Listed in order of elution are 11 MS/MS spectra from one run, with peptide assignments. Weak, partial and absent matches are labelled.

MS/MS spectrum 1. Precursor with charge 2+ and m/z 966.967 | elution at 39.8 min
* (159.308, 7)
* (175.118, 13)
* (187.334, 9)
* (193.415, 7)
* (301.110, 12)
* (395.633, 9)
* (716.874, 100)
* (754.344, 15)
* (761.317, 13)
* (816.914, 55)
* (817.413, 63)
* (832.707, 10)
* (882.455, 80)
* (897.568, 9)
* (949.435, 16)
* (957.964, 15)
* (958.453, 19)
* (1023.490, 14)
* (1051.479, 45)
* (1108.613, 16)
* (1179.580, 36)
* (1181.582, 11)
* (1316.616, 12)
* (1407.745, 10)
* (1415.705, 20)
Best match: AGGDAEPRPAEPPAWAGGAR
Confidence: very likely
Mods: none | Explained intensity: 79% | Bond coverage: 6 of 19 | Protein match: Serine/threonine-protein phosphatase PGAM5, mitochondrial (PGAM5, Q96HS1)
Interpreted peaks: y14++ at 716.874 | y9+ at 882.455 | y16++ M+1 at 817.413 | y16++ at 816.914 | b11+ at 1051.479 | y12+ at 1179.580 | y14-NH3+ at 1415.705 | prec-NH3++ at 958.453 | prec-H2O++ at 957.964 | b8+ at 754.344 | y1+ at 175.118 | b4+ at 301.110 | b14+ at 1316.616

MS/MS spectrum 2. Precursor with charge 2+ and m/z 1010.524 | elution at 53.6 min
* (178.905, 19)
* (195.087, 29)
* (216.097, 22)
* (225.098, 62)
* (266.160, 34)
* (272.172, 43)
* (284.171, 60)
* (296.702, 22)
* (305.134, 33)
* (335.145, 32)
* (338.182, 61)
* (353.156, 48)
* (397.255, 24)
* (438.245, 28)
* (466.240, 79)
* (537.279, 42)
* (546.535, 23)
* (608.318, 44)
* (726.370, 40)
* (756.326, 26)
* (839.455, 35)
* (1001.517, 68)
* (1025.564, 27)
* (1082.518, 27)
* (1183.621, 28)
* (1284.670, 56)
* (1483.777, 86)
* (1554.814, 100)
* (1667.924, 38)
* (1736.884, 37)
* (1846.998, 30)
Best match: HSQIAAQTSASVLAEELHK
Confidence: near certain
Mods: none | Explained intensity: 75% | Bond coverage: 13 of 18 | Protein match: Kinectin (KTN1, Q86UP2) | Cleavage: one end was not made by the enzyme
Interpreted peaks: y15+ at 1554.814 | y14+ at 1483.777 | b4+ at 466.240 | prec-H2O++ at 1001.517 | b2+ at 225.098 | y2+ at 284.171 | y12+ at 1284.670 | b3+ at 353.156 | b6+ at 608.318 | b5+ at 537.279 | y6+ at 726.370 | b17+ at 1736.884 | y7+ at 839.455 | y2-H2O+ at 266.160 | b3-H2O+ at 335.145 | a4+ at 438.245 | y11+ at 1183.621 | y9+ at 1025.564 | b11+ at 1082.518 | y3+ at 397.255 | internal SQ at 216.097

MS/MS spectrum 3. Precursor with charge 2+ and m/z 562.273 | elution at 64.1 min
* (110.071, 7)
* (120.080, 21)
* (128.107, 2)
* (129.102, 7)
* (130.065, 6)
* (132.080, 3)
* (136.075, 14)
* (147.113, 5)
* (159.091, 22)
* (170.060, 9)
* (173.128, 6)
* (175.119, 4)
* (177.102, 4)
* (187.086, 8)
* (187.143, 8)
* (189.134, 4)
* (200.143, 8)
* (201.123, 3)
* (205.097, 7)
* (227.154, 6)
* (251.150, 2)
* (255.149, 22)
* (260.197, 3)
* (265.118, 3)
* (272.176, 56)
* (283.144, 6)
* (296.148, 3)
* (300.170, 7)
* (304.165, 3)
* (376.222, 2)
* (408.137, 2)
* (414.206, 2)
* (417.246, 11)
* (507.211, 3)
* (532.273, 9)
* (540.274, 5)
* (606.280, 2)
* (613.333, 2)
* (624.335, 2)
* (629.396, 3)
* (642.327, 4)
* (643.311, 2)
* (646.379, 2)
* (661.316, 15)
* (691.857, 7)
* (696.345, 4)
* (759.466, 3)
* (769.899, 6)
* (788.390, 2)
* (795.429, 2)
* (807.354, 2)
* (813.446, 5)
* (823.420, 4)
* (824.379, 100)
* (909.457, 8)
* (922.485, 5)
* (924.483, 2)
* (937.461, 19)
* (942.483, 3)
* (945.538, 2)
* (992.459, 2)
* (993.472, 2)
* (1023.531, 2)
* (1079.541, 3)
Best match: WIYEDVER[Methyl]
Confidence: toss-up
Not ruled out: WIYEDVE[Methyl]R, long shot
Localization is not certain.
Protein match: Calumenin (CALU, O43852)
Interpreted peaks under the best match: y6+ at 824.379 | a2+ at 272.176 | immonium W at 159.091 | y7+ at 937.461 | y5+ at 661.316 | immonium Y at 136.075 | y3+ at 417.246 | y4+ at 532.273 | b2+ at 300.170 | y1+ at 189.134 | internal YEDV at 507.211 | y6-NH3+ at 807.354 | internal YED at 408.137 | y5-H2O+ at 643.311

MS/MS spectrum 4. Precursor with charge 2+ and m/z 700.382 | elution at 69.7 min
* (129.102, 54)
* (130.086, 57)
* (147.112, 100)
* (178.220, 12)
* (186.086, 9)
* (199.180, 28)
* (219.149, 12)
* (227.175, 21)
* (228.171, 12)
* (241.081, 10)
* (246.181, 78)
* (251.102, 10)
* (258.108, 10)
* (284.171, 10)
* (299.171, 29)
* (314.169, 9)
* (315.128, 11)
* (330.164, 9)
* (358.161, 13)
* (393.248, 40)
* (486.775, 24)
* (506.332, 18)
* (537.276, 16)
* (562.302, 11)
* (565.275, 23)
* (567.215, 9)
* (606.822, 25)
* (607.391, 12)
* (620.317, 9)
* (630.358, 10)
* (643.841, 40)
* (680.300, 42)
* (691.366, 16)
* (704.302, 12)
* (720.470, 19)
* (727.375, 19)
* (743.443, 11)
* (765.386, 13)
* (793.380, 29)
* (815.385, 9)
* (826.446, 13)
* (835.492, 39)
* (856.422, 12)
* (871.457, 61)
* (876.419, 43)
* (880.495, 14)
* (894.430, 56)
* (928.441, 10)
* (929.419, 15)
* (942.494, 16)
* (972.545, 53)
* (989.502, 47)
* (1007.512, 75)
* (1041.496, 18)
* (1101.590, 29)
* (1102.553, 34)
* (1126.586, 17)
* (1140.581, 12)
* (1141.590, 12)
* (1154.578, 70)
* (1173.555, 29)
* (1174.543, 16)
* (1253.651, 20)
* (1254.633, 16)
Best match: LGQEHDITLFVK
Confidence: near certain
Mods: none | Explained intensity: 69% | Bond coverage: 10 of 11 | Protein match: Chloride intracellular channel protein 6 (CLIC6, Q96NY7) | Cleavage: one end was not made by the enzyme
Interpreted peaks: y1+ at 147.112 | y2+ at 246.181 | b9+ at 1007.512 | b10+ at 1154.578 | y1-NH3+ at 130.086 | b8+ at 894.430 | y1-H2O+ at 129.102 | y8+ at 972.545 | b9-H2O+ at 989.502 | b8-H2O+ at 876.419 | b6+ at 680.300 | y11++ at 643.841 | y3+ at 393.248 | y7+ at 835.492 | b3+ at 299.171 | b7+ at 793.380 | y9+ at 1101.590 | y10-NH3++ at 606.822 | y8++ at 486.775 | b5+ at 565.275 | b11+ at 1253.651 | y6+ at 720.470 | y4+ at 506.332 | a10+ at 1126.586 | prec-H2O++ at 691.366 | a5+ at 537.276 | a7+ at 765.386 | y2-H2O+ at 228.171 | internal GQE at 315.128 | internal QE at 258.108 | internal GQ at 186.086 | internal DIT at 330.164

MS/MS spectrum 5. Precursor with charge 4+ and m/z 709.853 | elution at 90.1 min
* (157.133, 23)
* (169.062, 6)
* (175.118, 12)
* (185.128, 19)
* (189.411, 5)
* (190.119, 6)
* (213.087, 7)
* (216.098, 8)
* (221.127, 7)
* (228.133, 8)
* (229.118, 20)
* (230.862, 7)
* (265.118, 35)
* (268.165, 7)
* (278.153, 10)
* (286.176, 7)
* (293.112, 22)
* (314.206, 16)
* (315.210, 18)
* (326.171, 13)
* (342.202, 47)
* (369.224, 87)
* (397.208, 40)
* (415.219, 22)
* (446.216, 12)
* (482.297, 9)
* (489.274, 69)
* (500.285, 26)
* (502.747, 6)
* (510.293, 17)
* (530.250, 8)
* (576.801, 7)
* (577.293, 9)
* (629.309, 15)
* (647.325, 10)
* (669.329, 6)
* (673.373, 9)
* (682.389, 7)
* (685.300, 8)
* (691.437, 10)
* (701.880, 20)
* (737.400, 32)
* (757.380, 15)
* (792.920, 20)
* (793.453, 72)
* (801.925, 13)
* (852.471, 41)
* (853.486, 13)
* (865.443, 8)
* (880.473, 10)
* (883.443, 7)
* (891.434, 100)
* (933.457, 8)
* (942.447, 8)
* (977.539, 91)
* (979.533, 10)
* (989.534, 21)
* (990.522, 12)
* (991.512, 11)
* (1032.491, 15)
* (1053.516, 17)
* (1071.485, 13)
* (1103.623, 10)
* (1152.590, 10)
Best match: not identified

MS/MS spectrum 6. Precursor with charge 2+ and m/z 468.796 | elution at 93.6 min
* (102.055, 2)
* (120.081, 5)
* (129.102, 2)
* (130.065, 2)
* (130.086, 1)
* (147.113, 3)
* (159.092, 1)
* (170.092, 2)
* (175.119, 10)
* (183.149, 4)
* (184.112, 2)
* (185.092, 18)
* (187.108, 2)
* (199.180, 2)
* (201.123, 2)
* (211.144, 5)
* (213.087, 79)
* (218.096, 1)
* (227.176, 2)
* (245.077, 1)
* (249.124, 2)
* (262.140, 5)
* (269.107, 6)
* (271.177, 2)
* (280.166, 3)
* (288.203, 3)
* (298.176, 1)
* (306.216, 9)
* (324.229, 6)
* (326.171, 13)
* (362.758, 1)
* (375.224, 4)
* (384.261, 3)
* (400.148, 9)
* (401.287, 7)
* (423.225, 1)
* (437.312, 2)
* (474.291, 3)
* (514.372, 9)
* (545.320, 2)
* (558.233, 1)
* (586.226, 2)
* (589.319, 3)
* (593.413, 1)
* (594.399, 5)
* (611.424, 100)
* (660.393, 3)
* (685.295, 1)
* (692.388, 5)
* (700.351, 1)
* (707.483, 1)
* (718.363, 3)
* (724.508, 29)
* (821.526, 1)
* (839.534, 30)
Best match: PDLPILIR
Confidence: near certain
Mods: none | Explained intensity: 81% | Bond coverage: 7 of 7 | Protein match: NADH dehydrogenase [ubiquinone] 1 alpha subcomplex subunit 2 (NDUFA2, O43678) | Cleavage: one end was not made by the enzyme
Interpreted peaks: y5+ at 611.424 | b2+ at 213.087 | y7+ at 839.534 | y6+ at 724.508 | a2+ at 185.092 | b3+ at 326.171 | y1+ at 175.119 | y4+ at 514.372 | y5++ at 306.216 | y3+ at 401.287 | internal LPI at 324.229 | internal LP at 211.144 | y5-NH3+ at 594.399 | internal LP-CO at 183.149 | y2+ at 288.203 | y3-NH3+ at 384.261 | y2-NH3+ at 271.177 | internal IL-CO at 199.180 | internal LPIL at 437.312 | internal IL at 227.176 | a3+ at 298.176 | b4+ at 423.225 | y7-H2O+ at 821.526 | y6++ at 362.758 | y6-NH3+ at 707.483

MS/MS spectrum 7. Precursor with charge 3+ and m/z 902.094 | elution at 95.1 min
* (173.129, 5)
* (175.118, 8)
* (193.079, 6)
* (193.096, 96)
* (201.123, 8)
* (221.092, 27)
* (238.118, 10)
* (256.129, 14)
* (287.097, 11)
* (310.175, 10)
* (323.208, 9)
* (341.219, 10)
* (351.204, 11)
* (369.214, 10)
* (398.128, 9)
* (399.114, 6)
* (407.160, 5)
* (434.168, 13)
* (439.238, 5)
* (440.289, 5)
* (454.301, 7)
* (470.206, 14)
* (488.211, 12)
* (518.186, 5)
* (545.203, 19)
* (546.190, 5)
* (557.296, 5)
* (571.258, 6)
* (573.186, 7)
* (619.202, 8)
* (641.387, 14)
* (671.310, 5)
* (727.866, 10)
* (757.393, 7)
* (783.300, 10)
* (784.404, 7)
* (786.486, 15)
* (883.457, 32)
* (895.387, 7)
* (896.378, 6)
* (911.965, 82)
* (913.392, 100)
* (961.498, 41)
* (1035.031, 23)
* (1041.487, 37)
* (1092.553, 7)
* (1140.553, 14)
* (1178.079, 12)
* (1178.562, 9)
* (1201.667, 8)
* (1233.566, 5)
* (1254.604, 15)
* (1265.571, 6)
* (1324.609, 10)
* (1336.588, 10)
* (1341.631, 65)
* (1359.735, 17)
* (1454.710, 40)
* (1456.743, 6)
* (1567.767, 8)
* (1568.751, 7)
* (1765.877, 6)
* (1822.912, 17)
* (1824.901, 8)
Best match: GYEN[Deamidated]GNFVGPTIISNVKPNMTC[Carbamidomethyl]YK
Confidence: likely
Not ruled out: GYENGN[Deamidated]FVGPTIISNVKPNMTC[Carbamidomethyl]YK, long shot
Localization is not certain.
Protein match: Methylmalonate-semialdehyde/malonate-semialdehyde dehydrogenase [acylating], mitochondrial (ALDH6A1, Q02252)
Interpreted peaks under the best match: y7+ at 913.392 | a2+ at 193.096 | y16++ at 911.965 | y11+ at 1341.631 | y17++ at 961.498 | y12+ at 1454.710 | y8+ at 1041.487 | y15++ at 883.457 | b2+ at 221.092 | y18++ at 1035.031 | y16+ at 1822.912 | y10+ at 1254.604 | internal GPT at 256.129 | y9+ at 1140.553 | y3+ at 470.206 | internal N[Deamidated]GNF at 434.168 | y21++ at 1178.079 | internal N[Deamidated]GN at 287.097 | y11-NH3+ at 1324.609 | internal GPT-H2O at 238.118 | internal GPTI at 369.214 | y12++ at 727.866 | b7+ at 783.300 | y2+ at 310.175 | b6-NH3+ at 619.202 | internal IS at 201.123 | y7-H2O+ at 895.387 | y13++ at 784.404 | y15+ at 1765.877 | y4+ at 571.258 | y7-NH3+ at 896.378 | b12-NH3+ at 1233.566 | y11++ at 671.310 | internal IS-CO at 173.129

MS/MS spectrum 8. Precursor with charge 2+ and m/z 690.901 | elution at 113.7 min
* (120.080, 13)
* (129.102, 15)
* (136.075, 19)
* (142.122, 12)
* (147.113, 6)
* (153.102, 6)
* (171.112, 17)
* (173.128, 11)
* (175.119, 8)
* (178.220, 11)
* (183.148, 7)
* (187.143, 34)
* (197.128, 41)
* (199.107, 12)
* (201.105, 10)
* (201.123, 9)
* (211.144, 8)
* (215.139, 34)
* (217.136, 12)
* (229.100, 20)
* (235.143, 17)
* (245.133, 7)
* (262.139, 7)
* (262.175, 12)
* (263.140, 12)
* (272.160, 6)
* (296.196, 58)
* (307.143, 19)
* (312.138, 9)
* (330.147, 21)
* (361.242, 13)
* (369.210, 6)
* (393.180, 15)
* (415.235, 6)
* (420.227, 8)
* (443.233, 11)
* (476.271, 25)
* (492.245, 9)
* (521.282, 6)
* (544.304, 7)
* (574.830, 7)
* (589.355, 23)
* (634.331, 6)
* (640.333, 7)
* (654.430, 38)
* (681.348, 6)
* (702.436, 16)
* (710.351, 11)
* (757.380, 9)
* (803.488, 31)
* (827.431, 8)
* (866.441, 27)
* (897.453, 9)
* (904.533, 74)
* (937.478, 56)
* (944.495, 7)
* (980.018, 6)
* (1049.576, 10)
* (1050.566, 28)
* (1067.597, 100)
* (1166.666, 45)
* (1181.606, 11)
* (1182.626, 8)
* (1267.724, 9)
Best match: unassigned

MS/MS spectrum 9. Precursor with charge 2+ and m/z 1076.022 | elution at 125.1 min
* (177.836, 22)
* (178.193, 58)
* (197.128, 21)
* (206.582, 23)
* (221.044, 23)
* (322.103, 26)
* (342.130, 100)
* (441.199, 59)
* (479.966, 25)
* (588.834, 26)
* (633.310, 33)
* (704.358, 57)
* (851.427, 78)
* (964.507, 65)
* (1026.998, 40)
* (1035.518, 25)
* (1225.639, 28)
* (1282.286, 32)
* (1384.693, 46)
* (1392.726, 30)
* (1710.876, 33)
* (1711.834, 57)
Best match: VPEDPTQC[Carbamidomethyl]FLLFANQTE[Methyl]K
Confidence: long shot
Interpreted peaks: internal PED at 342.130 | y7+ at 851.427 | y8+ at 964.507 | b4+ at 441.199 | y6+ at 704.358 | y11+ at 1384.693 | y14+ at 1710.876 | y5+ at 633.310 | b2+ at 197.128

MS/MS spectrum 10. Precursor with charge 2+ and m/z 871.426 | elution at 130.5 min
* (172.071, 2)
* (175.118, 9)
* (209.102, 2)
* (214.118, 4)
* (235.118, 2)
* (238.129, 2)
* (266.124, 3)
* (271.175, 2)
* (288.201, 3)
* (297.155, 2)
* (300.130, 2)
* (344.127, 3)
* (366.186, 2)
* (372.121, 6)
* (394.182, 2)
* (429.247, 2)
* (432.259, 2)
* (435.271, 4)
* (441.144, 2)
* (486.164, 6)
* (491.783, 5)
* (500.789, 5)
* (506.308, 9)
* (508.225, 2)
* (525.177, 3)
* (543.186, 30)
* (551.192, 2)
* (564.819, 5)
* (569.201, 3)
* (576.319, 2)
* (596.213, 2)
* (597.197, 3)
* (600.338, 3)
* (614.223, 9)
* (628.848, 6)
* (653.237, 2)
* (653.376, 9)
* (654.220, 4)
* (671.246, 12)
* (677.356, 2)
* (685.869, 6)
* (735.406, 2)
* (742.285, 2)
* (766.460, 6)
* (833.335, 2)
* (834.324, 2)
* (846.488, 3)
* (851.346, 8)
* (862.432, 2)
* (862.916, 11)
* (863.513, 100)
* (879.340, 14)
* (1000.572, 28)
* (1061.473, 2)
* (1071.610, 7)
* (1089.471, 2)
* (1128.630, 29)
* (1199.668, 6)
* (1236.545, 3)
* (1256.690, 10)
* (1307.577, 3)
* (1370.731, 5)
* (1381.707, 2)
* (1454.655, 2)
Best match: C[Pyro-carbamidomethyl]EVNGAGAHPLFAFLR
Confidence: likely
Interpreted peaks: y7+ at 863.513 | b5+ at 543.186 | y10+ at 1128.630 | y8+ at 1000.572 | b9+ at 879.340 | b7+ at 671.246 | prec-NH3++ at 862.916 | y12+ at 1256.690 | y1+ at 175.118 | y5+ at 653.376 | y4+ at 506.308 | b6+ at 614.223 | a9+ at 851.346 | y9+ at 1071.610 | y11+ at 1199.668 | b4+ at 486.164 | y13++ at 685.869 | y12++ at 628.848 | y6+ at 766.460 | b3+ at 372.121 | y8++ at 500.789 | y10++ at 564.819 | y13+ at 1370.731 | y3+ at 435.271 | internal VN at 214.118 | b7-NH3+ at 654.220 | internal GAH at 266.124 | b6-NH3+ at 597.197 | y7-NH3+ at 846.488 | a3+ at 344.127 | y11++ at 600.338 | b13+ at 1307.577 | b12+ at 1236.545 | b5-H2O+ at 525.177 | y2+ at 288.201 | b11+ at 1089.471 | internal PLFAF at 576.319 | y14++ at 735.406 | y2-NH3+ at 271.175 | internal AH at 209.102 | b14+ at 1454.655 | b8+ at 742.285 | internal NG at 172.071 | b6-H2O+ at 596.213 | internal NGAG at 300.130 | b7-H2O+ at 653.237 | internal PLFA at 429.247 | internal HP at 235.118 | y13-NH3++ at 677.356

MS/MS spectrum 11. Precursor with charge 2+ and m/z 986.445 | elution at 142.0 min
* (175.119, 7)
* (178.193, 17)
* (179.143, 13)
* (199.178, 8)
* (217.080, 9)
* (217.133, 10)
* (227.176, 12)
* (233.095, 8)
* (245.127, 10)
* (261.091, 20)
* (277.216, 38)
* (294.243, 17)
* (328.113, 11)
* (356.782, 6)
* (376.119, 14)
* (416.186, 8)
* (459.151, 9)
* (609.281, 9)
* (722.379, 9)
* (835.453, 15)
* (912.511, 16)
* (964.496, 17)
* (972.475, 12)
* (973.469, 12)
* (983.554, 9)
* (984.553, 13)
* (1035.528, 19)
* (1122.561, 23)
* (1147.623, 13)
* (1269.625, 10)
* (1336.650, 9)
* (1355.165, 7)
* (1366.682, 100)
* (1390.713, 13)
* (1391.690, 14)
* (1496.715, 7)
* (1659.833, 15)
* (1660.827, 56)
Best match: MEDTEPFSAELLSAMMR[Methyl]
Confidence: long shot
Interpreted peaks: y12+ at 1366.682 | y10+ at 1122.561 | b2+ at 261.091 | y9+ at 1035.528 | y8+ at 964.496 | y7+ at 835.453 | b3+ at 376.119 | internal LL at 227.176 | internal PF-CO at 217.133 | internal PF at 245.127 | y11+ at 1269.625 | y5+ at 609.281 | internal DT at 217.080 | y6+ at 722.379 | b4-H2O+ at 459.151 | a2+ at 233.095

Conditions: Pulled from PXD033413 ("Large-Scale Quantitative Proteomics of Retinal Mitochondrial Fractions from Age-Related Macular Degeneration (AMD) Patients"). Species sampled: Homo sapiens. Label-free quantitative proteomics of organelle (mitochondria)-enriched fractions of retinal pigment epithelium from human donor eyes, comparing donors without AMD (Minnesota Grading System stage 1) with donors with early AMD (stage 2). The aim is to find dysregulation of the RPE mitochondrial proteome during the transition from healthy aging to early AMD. The proteins were cleaved with trypsin. MS/MS acquired on Orbitrap Fusion Lumos.